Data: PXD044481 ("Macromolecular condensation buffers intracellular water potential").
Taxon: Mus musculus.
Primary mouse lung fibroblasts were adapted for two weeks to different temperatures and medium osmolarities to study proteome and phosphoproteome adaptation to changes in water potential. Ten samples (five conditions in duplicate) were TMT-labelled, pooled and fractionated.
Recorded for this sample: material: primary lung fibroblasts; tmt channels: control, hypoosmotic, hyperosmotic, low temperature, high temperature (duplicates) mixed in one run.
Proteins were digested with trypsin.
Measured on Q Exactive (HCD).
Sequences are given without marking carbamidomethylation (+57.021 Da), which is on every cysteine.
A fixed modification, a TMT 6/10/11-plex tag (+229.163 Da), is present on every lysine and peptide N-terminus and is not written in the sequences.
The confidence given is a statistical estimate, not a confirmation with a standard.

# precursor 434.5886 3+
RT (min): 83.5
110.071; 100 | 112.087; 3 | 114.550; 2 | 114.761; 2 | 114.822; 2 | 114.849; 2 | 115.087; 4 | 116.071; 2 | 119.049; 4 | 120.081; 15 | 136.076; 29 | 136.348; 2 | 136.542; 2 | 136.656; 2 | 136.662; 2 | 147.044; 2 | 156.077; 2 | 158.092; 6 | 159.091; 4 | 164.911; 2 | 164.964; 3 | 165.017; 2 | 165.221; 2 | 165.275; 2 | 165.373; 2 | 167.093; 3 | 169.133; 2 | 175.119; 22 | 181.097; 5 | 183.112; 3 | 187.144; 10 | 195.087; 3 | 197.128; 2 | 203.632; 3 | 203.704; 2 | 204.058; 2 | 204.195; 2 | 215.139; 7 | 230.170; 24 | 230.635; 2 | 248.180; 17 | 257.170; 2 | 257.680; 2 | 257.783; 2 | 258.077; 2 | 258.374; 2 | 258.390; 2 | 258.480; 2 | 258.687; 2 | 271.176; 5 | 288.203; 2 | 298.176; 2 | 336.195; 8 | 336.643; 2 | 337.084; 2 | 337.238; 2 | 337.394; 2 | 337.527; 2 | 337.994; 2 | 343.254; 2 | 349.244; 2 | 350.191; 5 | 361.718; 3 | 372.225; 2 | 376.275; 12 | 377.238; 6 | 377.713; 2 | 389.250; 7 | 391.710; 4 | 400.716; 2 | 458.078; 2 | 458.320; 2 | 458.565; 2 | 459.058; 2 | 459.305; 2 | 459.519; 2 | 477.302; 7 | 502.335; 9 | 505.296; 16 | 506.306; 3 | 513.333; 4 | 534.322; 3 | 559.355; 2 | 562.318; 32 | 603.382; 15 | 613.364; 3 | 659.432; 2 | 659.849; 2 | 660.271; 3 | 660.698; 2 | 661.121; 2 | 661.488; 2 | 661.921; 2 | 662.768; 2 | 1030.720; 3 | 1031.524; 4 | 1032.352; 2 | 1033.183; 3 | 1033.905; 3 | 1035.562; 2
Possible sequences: {"FGAGHTLTLR": "99%"}
Modifications: only the fixed ones | Elemental formula: C56[13C]4H97N16[15N]O15 | Calculated monoisotopic mass: 1300.7455 Da | Explained intensity: 58% | Backbone bonds with an ion: 8 of 9 | Species: Mus musculus | Observed mass: 1300.744 Da | Order not shown by the fragments: G2-A3
Fragment ions: 110.07 is H immonium; 112.09 is R-NH3 immonium; 120.08 is F immonium; 158.09 is y1-NH3+; 167.09 is int. GH-CO; 175.12 is y1+; 187.14 is int. TL-CO; 195.09 is int. GH; 197.13 is int. TL-H2O; 215.14 is int. TL; 230.17 is intact tag; 271.18 is y2-NH3+; 288.20 is y2+; 349.24 is a1+; 350.19 is b5++; 361.72 is y6-H2O++; 372.23 is y3-NH3+; 377.24 is b1+; 389.25 is y3+; 391.71 is b6-H2O++; 400.72 is b6++; 477.30 is a3+; 502.34 is y4+; 505.30 is b3+; 534.32 is a4+; 562.32 is b4+; 603.38 is y5+